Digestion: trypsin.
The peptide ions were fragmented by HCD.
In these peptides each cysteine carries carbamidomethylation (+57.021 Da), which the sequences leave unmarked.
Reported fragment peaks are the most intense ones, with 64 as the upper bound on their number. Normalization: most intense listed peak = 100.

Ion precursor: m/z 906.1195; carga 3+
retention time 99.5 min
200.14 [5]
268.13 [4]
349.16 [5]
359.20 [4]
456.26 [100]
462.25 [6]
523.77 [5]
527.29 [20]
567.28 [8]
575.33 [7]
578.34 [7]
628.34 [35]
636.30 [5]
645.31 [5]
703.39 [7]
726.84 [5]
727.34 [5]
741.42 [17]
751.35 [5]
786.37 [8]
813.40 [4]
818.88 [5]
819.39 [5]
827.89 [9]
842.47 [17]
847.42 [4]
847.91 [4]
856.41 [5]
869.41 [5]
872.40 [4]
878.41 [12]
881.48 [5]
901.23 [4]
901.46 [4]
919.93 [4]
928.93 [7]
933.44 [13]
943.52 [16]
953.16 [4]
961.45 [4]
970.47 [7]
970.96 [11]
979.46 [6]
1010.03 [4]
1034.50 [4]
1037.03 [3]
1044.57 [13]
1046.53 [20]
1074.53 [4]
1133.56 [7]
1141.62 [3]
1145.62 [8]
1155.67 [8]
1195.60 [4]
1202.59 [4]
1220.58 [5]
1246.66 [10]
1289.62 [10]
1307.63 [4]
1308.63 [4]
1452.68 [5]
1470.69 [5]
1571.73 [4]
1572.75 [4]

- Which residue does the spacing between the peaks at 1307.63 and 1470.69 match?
  The two peaks differ by 163.06; this matches tyrosine (Y), residue mass 163.06.

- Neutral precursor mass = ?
  Using (m/z − 1.00728) × 3, the mass is 2715.337 Da.

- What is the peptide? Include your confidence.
  [Carbamyl]-PAHLLQDDISSSYTTTTTITAPPSR
Confidence in the match: 99%

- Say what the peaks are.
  [(349.16, "b3"), (359.20, "y3"), (456.26, "y4"), (462.25, "b4"), (523.77, "b9^2+"), (527.29, "y5"), (567.28, "b10^2+"), (575.33, "b5"), (628.34, "y6"), (645.31, "b12-18^2+"), (703.39, "b6"), (726.84, "b13-18^2+"), (727.34, "b13-18^2+ isotope"), (741.42, "y7"), (786.37, "b14^2+"), (827.89, "b15-18^2+"), (842.47, "y8"), (878.41, "b16-18^2+"), (928.93, "b17-18^2+"), (933.44, "b8"), (943.52, "y9"), (979.46, "b18-18^2+"), (1044.57, "y10"), (1046.53, "b9"), (1133.56, "b10"), (1145.62, "y11"), (1202.59, "b11-18"), (1220.58, "b11"), (1246.66, "y12"), (1289.62, "b12-18"), (1307.63, "b12"), (1308.63, "b12 isotope"), (1452.68, "b13-18"), (1470.69, "b13"), (1571.73, "b14"), (1572.75, "b14 isotope")]

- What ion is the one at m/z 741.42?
  The ion observed at m/z 741.42 is y7. It represents the last 7 residues (ITAPPSR), charge 1+.

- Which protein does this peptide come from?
  Stearoyl-CoA desaturase (SCD, O00767), residues 2 to 26.

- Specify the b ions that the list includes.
  b3, b4, b5, b6, b8, b9, b10, b11, b12, b13 and b14.

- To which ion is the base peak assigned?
  The peak at m/z 456.26 comes from y4, that is, the last 4 residues (PPSR), charge 1+.